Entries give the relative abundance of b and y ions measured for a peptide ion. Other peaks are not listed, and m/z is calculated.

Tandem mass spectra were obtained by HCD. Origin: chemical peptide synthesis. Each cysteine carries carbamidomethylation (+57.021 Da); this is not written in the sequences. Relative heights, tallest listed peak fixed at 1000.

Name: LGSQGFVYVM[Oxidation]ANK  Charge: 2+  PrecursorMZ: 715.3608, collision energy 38
171.113 ; intensité 1000 (b2)
479.228 ; intensité 961 (y4)
741.360 ; intensité 779 (y6)
332.193 ; intensité 726 (y3)
261.156 ; intensité 615 (y2)
578.297 ; intensité 536 (y5)
840.428 ; intensité 521 (y7)
1044.518 ; intensité 409 (y9)
147.113 ; intensité 270 (y1)
258.145 ; intensité 229 (b3)
987.497 ; intensité 204 (y8)
386.203 ; intensité 79 (b4)
689.362 ; intensité 61 (b7)

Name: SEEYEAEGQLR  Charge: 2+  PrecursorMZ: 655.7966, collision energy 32
217.082 ; intensité 1000 (b2)
673.363 ; intensité 911 (y6)
802.405 ; intensité 732 (y7)
965.469 ; intensité 586 (y8)
473.283 ; intensité 573 (y4)
346.124 ; intensité 558 (b3)
602.326 ; intensité 446 (y5)
1094.511 ; intensité 342 (y9)
175.119 ; intensité 141 (y1)
288.203 ; intensité 95 (y2)
509.188 ; intensité 61 (b4)
416.262 ; intensité 47 (y3)
709.268 ; intensité 19 (b6)
638.230 ; intensité 18 (b5)
483.238 ; intensité 12 (y8^2+)
838.310 ; intensité 6 (b7)
895.332 ; intensité 4 (b8)
337.185 ; intensité 3 (y6^2+)
301.666 ; intensité 3 (y5^2+)

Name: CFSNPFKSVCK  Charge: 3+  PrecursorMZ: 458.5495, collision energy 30
433.234 ; intensité 1000 (y7^2+)
533.771 ; intensité 660 (y9^2+)
493.244 ; intensité 630 (y4)
147.113 ; intensité 542 (y1)
865.460 ; intensité 465 (y7)
621.339 ; intensité 453 (y5)
307.143 ; intensité 434 (y2)
607.305 ; intensité 389 (y10^2+)
768.407 ; intensité 213 (y6)
490.255 ; intensité 204 (y8^2+)
509.181 ; intensité 173 (b4)
308.106 ; intensité 163 (b2)
406.212 ; intensité 99 (y3)
395.138 ; intensité 78 (b3)
311.173 ; intensité 76 (y5^2+)
384.707 ; intensité 38 (y6^2+)
441.202 ; intensité 37 (b7^2+)

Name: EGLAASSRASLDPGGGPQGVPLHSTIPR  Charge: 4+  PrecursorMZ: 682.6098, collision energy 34
920.531 ; intensité 1000 (y8)
785.428 ; intensité 438 (y16^2+)
460.769 ; intensité 403 (y8^2+)
523.955 ; intensité 389 (y16^3+)
187.071 ; intensité 279 (b2)
573.336 ; intensité 266 (y5)
355.701 ; intensité 250 (y6^2+)
786.416 ; intensité 211 (y24^3+)
300.155 ; intensité 193 (b3)
272.172 ; intensité 181 (y2)
710.394 ; intensité 170 (y6)
1158.575 ; intensité 159 (b12)
651.370 ; intensité 155 (y12^2+)
736.902 ; intensité 123 (y15^2+)
175.119 ; intensité 113 (y1)
1076.621 ; intensité 109 (y10)
434.582 ; intensité 76 (y12^3+)
486.303 ; intensité 75 (y4)
538.814 ; intensité 67 (y10^2+)
679.881 ; intensité 51 (y13^2+)
708.391 ; intensité 50 (y14^2+)
762.737 ; intensité 50 (y23^3+)
810.095 ; intensité 49 (y25^3+)
371.193 ; intensité 49 (b4)
823.478 ; intensité 42 (y7)
385.256 ; intensité 40 (y3)
562.297 ; intensité 38 (y17^3+)
930.464 ; intensité 34 (b10)
1043.548 ; intensité 33 (b11)
1019.600 ; intensité 33 (y9)
772.395 ; intensité 30 (b8)
843.432 ; intensité 25 (b9)
412.243 ; intensité 24 (y7^2+)
442.230 ; intensité 22 (b5)
602.844 ; intensité 21 (y11^2+)
1204.680 ; intensité 21 (y11)
529.262 ; intensité 20 (b6)
510.303 ; intensité 19 (y9^2+)
616.294 ; intensité 15 (b7)

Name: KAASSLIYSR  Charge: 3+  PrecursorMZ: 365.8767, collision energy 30
425.214 ; intensité 1000 (y3)
538.298 ; intensité 365 (y4)
558.325 ; intensité 267 (b6)
175.119 ; intensité 247 (y1)
262.151 ; intensité 229 (y2)
445.241 ; intensité 169 (b5)
358.208 ; intensité 32 (b4)
271.176 ; intensité 31 (b3)
200.139 ; intensité 23 (b2)
651.382 ; intensité 18 (y5)
671.409 ; intensité 17 (b7)
269.653 ; intensité 13 (y4^2+)
213.111 ; intensité 8 (y3^2+)

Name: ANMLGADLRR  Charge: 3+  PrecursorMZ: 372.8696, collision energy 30
344.198 ; intensité 1000 (y6^2+)
222.656 ; intensité 759 (y3^2+)
400.741 ; intensité 618 (y7^2+)
466.261 ; intensité 493 (y8^2+)
175.119 ; intensité 386 (y1)
186.087 ; intensité 349 (b2)
523.282 ; intensité 147 (y9^2+)
687.390 ; intensité 84 (y6)
444.304 ; intensité 76 (y3)
280.169 ; intensité 62 (y4^2+)
315.688 ; intensité 57 (y5^2+)
317.128 ; intensité 30 (b3)
800.474 ; intensité 14 (y7)
559.331 ; intensité 13 (y4)
471.745 ; intensité 10 (b9^2+)
331.220 ; intensité 10 (y2)
166.114 ; intensité 7 (y2^2+)

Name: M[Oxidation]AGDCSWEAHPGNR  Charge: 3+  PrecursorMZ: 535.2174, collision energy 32
443.236 ; intensité 1000 (y4)
693.286 ; intensité 248 (y12^2+)
580.295 ; intensité 225 (y5)
651.332 ; intensité 214 (y6)
780.375 ; intensité 173 (y7)
219.080 ; intensité 137 (b2)
607.262 ; intensité 119 (y10^2+)
527.247 ; intensité 99 (y9^2+)
728.805 ; intensité 89 (y13^2+)
326.170 ; intensité 78 (y6^2+)
966.454 ; intensité 74 (y8)
290.651 ; intensité 74 (y5^2+)
390.691 ; intensité 70 (y7^2+)
483.731 ; intensité 65 (y8^2+)
175.119 ; intensité 56 (y1)
1053.486 ; intensité 53 (y9)
346.183 ; intensité 50 (y3)
664.775 ; intensité 43 (y11^2+)
391.128 ; intensité 27 (b4)
222.122 ; intensité 25 (y4^2+)
1024.350 ; intensité 15 (b9)

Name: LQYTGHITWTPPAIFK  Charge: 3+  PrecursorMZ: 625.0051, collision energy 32
672.408 ; intensité 1000 (y6)
242.150 ; intensité 810 (b2)
816.433 ; intensité 623 (y14^2+)
147.113 ; intensité 512 (y1)
1060.583 ; intensité 429 (y9)
773.456 ; intensité 367 (y7)
294.181 ; intensité 276 (y2)
880.462 ; intensité 185 (y15^2+)
336.708 ; intensité 184 (y6^2+)
959.535 ; intensité 178 (y8)
1173.667 ; intensité 165 (y10)
813.425 ; intensité 152 (b7)
407.265 ; intensité 122 (y3)
655.866 ; intensité 116 (y11^2+)
204.136 ; intensité 112 (y3^2+)
575.355 ; intensité 103 (y5)
734.901 ; intensité 96 (y13^2+)

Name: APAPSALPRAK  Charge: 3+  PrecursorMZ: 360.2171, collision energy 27
420.259 ; intensité 1000 (y8^2+)
471.304 ; intensité 691 (y4)
169.097 ; intensité 358 (b2)
742.457 ; intensité 221 (y7)
455.777 ; intensité 194 (y9^2+)
424.219 ; intensité 145 (b5)
655.425 ; intensité 117 (y6)
236.156 ; intensité 81 (y4^2+)
584.388 ; intensité 79 (y5)
495.256 ; intensité 69 (b6)
839.510 ; intensité 68 (y8)
371.732 ; intensité 59 (y7^2+)
240.134 ; intensité 47 (b3)
504.303 ; intensité 34 (y10^2+)
147.113 ; intensité 26 (y1)
292.698 ; intensité 22 (y5^2+)
374.251 ; intensité 13 (y3)
328.216 ; intensité 10 (y6^2+)
910.547 ; intensité 7 (y9)
218.150 ; intensité 5 (y2)
431.251 ; intensité 4 (b9^2+)
608.340 ; intensité 1 (b7)